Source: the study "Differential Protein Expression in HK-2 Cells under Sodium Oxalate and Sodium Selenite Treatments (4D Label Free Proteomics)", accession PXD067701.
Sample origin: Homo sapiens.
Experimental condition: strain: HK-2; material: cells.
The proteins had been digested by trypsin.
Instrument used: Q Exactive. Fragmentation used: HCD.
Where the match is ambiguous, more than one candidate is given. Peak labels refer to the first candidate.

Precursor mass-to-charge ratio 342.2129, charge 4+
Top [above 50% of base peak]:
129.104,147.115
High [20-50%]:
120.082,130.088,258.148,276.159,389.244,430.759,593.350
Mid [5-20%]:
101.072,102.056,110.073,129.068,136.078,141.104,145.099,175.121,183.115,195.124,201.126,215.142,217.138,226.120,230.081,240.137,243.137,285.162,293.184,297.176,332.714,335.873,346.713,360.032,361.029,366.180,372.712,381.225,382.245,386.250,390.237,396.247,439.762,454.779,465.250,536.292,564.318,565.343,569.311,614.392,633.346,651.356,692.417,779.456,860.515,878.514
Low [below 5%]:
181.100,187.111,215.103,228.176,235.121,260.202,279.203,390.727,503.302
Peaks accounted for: 147.12 = y1, 276.16 = y2, 389.24 = y3, 195.12 = y3²⁺, 228.18 = b2, 593.35 = b5, 297.18 = b5²⁺, 692.42 = b6, 346.71 = b6²⁺, 396.25 = b7²⁺, 878.51 = b8, 439.76 = b8²⁺, 129.10 = y1-H2O, 130.09 = y1-NH3, 258.15 = y2-H2O, 860.52 = b8-H2O, 430.76 = b8-H2O²⁺, 187.11 = internal VS, 215.14 = internal LE-CO, 243.14 = internal LE, 366.18 = internal VEH, 465.25 = internal VEHV, 102.06 = imm E, 110.07 = imm H
Proposed peptide: VKVEHVVSVLEK
P(correct): 99%
Lower-ranked matches: nothing close
Formula: C62H108N16O18
Calculated mass: 1364.8028 Da
Intensity explained: 61%
Backbone bonds with an ion: 8 of 11
Species: Homo sapiens